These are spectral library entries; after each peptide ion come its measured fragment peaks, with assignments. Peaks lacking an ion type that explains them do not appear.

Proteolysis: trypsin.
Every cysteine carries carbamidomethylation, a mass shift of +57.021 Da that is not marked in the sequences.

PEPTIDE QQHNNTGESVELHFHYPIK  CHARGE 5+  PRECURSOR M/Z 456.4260
```
productMz = 159.08, intensity = 1324, id = internal TG
productMz = 183.15, intensity = 3979, id = internal PI-CO
productMz = 187.07, intensity = 1390, id = internal GE
productMz = 211.14, intensity = 1024, id = internal PI
productMz = 239.11, intensity = 1447, id = b2-H2O
productMz = 251.15, intensity = 1046, id = internal LH
productMz = 256.09, intensity = 964, id = internal GES-H2O
productMz = 257.14, intensity = 887, id = internal HF-CO
productMz = 260.20, intensity = 2238, id = y2
productMz = 274.10, intensity = 905, id = internal GES
productMz = 285.14, intensity = 2018, id = internal HF
productMz = 301.13, intensity = 834, id = internal HY
productMz = 302.63, intensity = 922, id = b5-H2O++
productMz = 353.65, intensity = 952, id = b6-NH3++
productMz = 357.25, intensity = 10000, id = y3
productMz = 362.18, intensity = 1256, id = internal ELH-H2O
productMz = 376.17, intensity = 1238, id = b3-H2O
productMz = 377.16, intensity = 1488, id = b3-NH3
productMz = 380.19, intensity = 1465, id = internal ELH
productMz = 381.67, intensity = 949, id = b7-H2O++
productMz = 382.16, intensity = 845, id = b7-NH3++
productMz = 446.19, intensity = 1425, id = b8-H2O++
productMz = 448.20, intensity = 1938, id = internal FHY
productMz = 471.25, intensity = 4397, id = y7++
productMz = 489.71, intensity = 1559, id = b9-H2O++
productMz = 490.21, intensity = 2463, id = b4-H2O
productMz = 491.20, intensity = 2295, id = b4-NH3
productMz = 498.71, intensity = 916, id = b9++
productMz = 520.31, intensity = 3364, id = y4
productMz = 527.80, intensity = 1436, id = y8++
productMz = 583.31, intensity = 3921, id = y9-H2O++
productMz = 592.32, intensity = 4841, id = y9++
productMz = 605.25, intensity = 3416, id = b5-NH3
productMz = 641.85, intensity = 1609, id = y10++
productMz = 657.37, intensity = 1625, id = y5
productMz = 685.37, intensity = 3257, id = y11++
productMz = 706.29, intensity = 992, id = b6-NH3
productMz = 804.44, intensity = 3745, id = y6
productMz = 941.50, intensity = 1321, id = y7
```
Confidence: 99%

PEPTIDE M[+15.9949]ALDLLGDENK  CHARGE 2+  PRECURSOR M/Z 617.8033
```
productMz = 86.10, intensity = 10000, id = immonium L/I
productMz = 129.10, intensity = 4836, id = y1-H2O
productMz = 130.09, intensity = 1545, id = y1-NH3
productMz = 147.11, intensity = 2791, id = y1
productMz = 155.08, intensity = 1505, id = b2-CH4SO
productMz = 157.13, intensity = 1602, id = internal AL-CO
productMz = 185.13, intensity = 1337, id = internal AL
productMz = 191.09, intensity = 8779, id = a2
productMz = 219.08, intensity = 8271, id = b2
productMz = 244.13, intensity = 612, id = y2-NH3
productMz = 261.16, intensity = 2744, id = y2
productMz = 268.17, intensity = 1741, id = b3-CH4SO
productMz = 332.16, intensity = 5078, id = b3
productMz = 342.20, intensity = 734, id = internal LDL
productMz = 372.19, intensity = 1592, id = y3-H2O
productMz = 383.19, intensity = 1047, id = b4-CH4SO
productMz = 390.20, intensity = 1338, id = y3
productMz = 447.19, intensity = 2693, id = b4
productMz = 496.28, intensity = 353, id = b5-CH4SO
productMz = 505.23, intensity = 912, id = y4
productMz = 560.27, intensity = 908, id = b5
productMz = 562.25, intensity = 6606, id = y5
productMz = 585.80, intensity = 1211, id = parent-CH4SO++
productMz = 675.33, intensity = 3701, id = y6
productMz = 788.41, intensity = 2932, id = y7
productMz = 903.44, intensity = 6147, id = y8
productMz = 1016.53, intensity = 2666, id = y9
```
Confidence: 99%

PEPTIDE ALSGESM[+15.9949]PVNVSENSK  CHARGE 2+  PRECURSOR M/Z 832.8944
```
productMz = 145.06, intensity = 128, id = internal SG
productMz = 157.13, intensity = 1272, id = a2
productMz = 185.13, intensity = 356, id = b2
productMz = 234.14, intensity = 186, id = y2
productMz = 256.09, intensity = 213, id = internal SGE-H2O
productMz = 272.16, intensity = 264, id = b3
productMz = 274.10, intensity = 757, id = internal SGE
productMz = 311.17, intensity = 714, id = b4-H2O
productMz = 348.19, intensity = 1064, id = y3
productMz = 361.13, intensity = 139, id = internal SGES
productMz = 387.19, intensity = 186, id = internal LSGE
productMz = 410.24, intensity = 158, id = internal PVNV
productMz = 430.23, intensity = 161, id = a5
productMz = 458.22, intensity = 284, id = b5
productMz = 477.23, intensity = 596, id = y4
productMz = 487.25, intensity = 175, id = y9++
productMz = 527.25, intensity = 679, id = b6-H2O
productMz = 545.25, intensity = 238, id = b6
productMz = 560.77, intensity = 212, id = y10++
productMz = 564.26, intensity = 3364, id = y5
productMz = 628.30, intensity = 211, id = b7-CH4SO
productMz = 663.33, intensity = 1169, id = y6
productMz = 674.29, intensity = 778, id = b7-H2O
productMz = 692.29, intensity = 526, id = b7
productMz = 777.38, intensity = 2424, id = y7
productMz = 876.45, intensity = 306, id = y8
productMz = 955.50, intensity = 244, id = y9-H2O
productMz = 956.48, intensity = 672, id = y9-NH3
productMz = 973.50, intensity = 10000, id = y9
productMz = 1056.54, intensity = 283, id = y10-CH4SO
productMz = 1120.54, intensity = 821, id = y10
productMz = 1143.57, intensity = 873, id = y11-CH4SO
productMz = 1207.57, intensity = 1880, id = y11
productMz = 1393.62, intensity = 343, id = y13
productMz = 1480.67, intensity = 271, id = y14
```
Confidence: 99%

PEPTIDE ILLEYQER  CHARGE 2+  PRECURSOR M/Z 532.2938
```
productMz = 84.04, intensity = 301, id = immonium E-H2O
productMz = 86.10, intensity = 10000, id = immonium L/I
productMz = 102.06, intensity = 119, id = immonium E
productMz = 136.08, intensity = 486, id = immonium Y
productMz = 175.12, intensity = 851, id = y1
productMz = 199.18, intensity = 7783, id = a2
productMz = 215.14, intensity = 714, id = internal LE-CO
productMz = 227.18, intensity = 3501, id = b2
productMz = 243.13, intensity = 580, id = internal LE
productMz = 286.15, intensity = 115, id = y2-H2O
productMz = 304.16, intensity = 133, id = y2
productMz = 340.26, intensity = 152, id = b3
productMz = 432.22, intensity = 576, id = y3
productMz = 595.28, intensity = 2452, id = y4
productMz = 724.33, intensity = 2620, id = y5
productMz = 837.41, intensity = 2925, id = y6
```
Confidence: 99%